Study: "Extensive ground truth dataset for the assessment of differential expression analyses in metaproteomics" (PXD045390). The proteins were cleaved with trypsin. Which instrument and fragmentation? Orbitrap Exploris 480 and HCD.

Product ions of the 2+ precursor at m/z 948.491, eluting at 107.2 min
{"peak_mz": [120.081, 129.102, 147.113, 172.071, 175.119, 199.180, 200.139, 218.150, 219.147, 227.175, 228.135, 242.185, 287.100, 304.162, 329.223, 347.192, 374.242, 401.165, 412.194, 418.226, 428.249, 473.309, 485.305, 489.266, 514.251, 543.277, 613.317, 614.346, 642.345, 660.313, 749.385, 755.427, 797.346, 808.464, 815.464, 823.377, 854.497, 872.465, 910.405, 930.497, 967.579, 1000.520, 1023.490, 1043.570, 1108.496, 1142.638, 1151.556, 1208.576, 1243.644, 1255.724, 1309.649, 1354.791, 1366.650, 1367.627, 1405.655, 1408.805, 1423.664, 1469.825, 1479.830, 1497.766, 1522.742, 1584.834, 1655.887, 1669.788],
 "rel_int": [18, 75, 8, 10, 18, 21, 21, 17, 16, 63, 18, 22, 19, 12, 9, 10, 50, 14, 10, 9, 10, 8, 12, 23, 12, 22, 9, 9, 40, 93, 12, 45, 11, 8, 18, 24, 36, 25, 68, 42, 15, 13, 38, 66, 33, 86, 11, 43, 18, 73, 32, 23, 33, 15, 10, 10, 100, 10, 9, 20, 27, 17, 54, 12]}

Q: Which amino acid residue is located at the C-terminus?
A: Arginine, R.

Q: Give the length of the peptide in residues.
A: Its length is 17 residues.

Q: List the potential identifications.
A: ILFVGGTGQISYPC[Carbamidomethyl]VER
Chance of being right: 99%
Also possible: n/a

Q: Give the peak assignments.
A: 120.081 [immonium F], 175.119 [y(1)], 199.180 [a(2)], 227.175 [b(2)], 304.162 [y(2)], 374.242 [b(3)], 473.309 [b(4)], 660.313 [y(5)], 823.377 [y(6)], 910.405 [y(7)], 1023.490 [y(8)], 1151.556 [y(9)], 1208.576 [y(10)], 1366.650 [y(12)], 1405.655 [y(13)-18], 1423.664 [y(13)], 1522.742 [y(14)], 1669.788 [y(15)]
Likely interfering peptide: IKADDVIVIDNLVAAEAK/2 at m/z 949.04, with 147.113 [y(1)], 218.150 [y(2)], 242.185 [b(2)], 347.192 [y(3)], 418.226 [y(4)], 428.249 [b(4)], 489.266 [y(5)], 543.277 [b(5)], 642.345 [b(6)], 755.427 [b(7)], 815.464 [y(8)], 854.497 [b(8)], 967.579 [b(9)], 1043.570 [y(10)], 1142.638 [y(11)], 1255.724 [y(12)], 1354.791 [y(13)], 1408.805 [b(13)], 1469.825 [y(14)], 1655.887 [y(16)]